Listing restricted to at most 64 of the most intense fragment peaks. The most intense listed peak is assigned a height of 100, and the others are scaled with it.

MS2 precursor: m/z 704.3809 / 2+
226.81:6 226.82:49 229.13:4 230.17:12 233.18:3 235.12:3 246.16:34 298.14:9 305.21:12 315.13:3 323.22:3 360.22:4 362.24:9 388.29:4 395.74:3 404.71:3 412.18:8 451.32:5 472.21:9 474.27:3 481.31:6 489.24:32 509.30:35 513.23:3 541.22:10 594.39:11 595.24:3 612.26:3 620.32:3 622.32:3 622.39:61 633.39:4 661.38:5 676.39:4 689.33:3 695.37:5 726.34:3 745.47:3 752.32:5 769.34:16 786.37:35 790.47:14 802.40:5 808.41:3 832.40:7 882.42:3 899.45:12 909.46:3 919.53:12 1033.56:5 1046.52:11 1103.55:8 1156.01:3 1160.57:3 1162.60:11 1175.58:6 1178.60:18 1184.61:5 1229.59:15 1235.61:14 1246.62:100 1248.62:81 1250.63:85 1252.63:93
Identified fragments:
  246.16 y2 +AR
  489.24 y4 +NE
  689.33 y6 +AE
  786.37 y7 +P
  899.45 y8 +L
  1046.52 y9 +F
  362.24 b1 +(+304.21)-G
  509.30 b2 +F
  622.39 b3 +L
  790.47 b5 +PA
  919.53 b6 +E
  1033.56 b7 +N
  1162.60 b8 +E
  229.13 y2-NH3
  472.21 y4-NH3
  769.34 y7-NH3
  882.42 y8-NH3
  481.31 a2
  594.39 a3
  695.37 precursor-H2O++
  298.14 int(PAE)
  315.13 int(AEN)
  412.18 int(PAEN)
  541.22 int(PAENE)
  612.26 int(PAENEA)
  305.21 cleaved tag
Rank 1: (+304.21)-GFLPAENEAR
Confidence in the match: secure
Runners-up: none found
Mods: a TMTpro tag on the N-terminus | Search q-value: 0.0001 | Observed mass: 1406.747 Da

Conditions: The sample was sourced from Bdellovibrio bacteriovorus HD100. Conditions of this sample: strain: HD100 and K-12 MG1655; material: cell pellet; genotype: wild type; medium: Ca/HEPES buffer. Enzyme used for proteolysis: trypsin. MS/MS acquired on Orbitrap Fusion Lumos.